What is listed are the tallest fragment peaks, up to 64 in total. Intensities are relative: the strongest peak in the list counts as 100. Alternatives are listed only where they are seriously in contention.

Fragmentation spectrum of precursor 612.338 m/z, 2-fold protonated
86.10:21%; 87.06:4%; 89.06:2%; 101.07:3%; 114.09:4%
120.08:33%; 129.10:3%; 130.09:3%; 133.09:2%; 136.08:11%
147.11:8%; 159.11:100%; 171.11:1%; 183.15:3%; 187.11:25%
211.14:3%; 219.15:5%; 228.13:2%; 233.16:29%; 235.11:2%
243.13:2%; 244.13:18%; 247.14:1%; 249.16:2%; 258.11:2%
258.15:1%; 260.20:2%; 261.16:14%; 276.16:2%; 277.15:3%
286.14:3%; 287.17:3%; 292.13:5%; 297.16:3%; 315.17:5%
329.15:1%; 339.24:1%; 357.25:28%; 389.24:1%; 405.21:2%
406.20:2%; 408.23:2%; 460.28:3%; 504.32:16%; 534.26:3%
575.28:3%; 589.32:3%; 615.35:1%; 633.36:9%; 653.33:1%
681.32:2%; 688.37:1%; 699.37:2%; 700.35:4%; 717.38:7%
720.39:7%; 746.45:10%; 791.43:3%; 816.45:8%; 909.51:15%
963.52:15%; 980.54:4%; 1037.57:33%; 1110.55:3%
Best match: SVGAYLEFPIK
Confidence: 0.99
Monoisotopic mass: 1222.6598 Da | Bond coverage: 9 of 10 | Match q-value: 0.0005 | Order not fixed by the main ion series: S1-V2
Peak identities:
| m/z | ion |
|---|---|
| 147.11 | y1 |
| 260.20 | y2 |
| 357.25 | y3 |
| 504.32 | y4 |
| 633.36 | y5 |
| 746.45 | y6 |
| 909.51 | y7 |
| 980.54 | y8 |
| 1037.57 | y9 |
| 187.11 | b2 |
| 244.13 | b3 |
| 315.17 | b4 |
| 129.10 | y1-H2O |
| 130.09 | y1-NH3 |
| 339.24 | y3-H2O |
| 615.35 | y5-H2O |
| 963.52 | y8-NH3 |
| 297.16 | b4-H2O |
| 159.11 | a2 |
| 287.17 | a4 |
| 183.15 | internal PI-CO |
| 211.14 | internal PI |
| 228.13 | internal VGA |
| 235.11 | internal AY |
| 243.13 | internal LE |
| 249.16 | internal YL-CO |
| 277.15 | internal YL |
| 292.13 | internal GAY |
| 405.21 | internal GAYL |
| 406.20 | internal YLE |
| 86.10 | imm. L/I |
| 120.08 | imm. F |
| 136.08 | imm. Y |
Looks chimeric with: FLFVQEAIEK, charge 2, m/z 612.34; its peaks: b2 261.16, y2 276.16, y3 389.24, b3 408.23, y4 460.28, y5 589.32, y6 717.38, y7 816.45

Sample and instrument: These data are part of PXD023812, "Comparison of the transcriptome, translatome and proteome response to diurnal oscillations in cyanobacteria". The origin of the sample is Synechocystis sp. PCC 6803 substr. GT-I. The sample: strain: PCC 6803 substrain GT-I; material: cells; medium: BG-11; setting: turbidostat photobioreactor, artificial day-night light regime, 7% CO2. The protein sample was treated with trypsin for digestion. The measurements used Q Exactive HF as the mass spectrometer and HCD for fragmentation.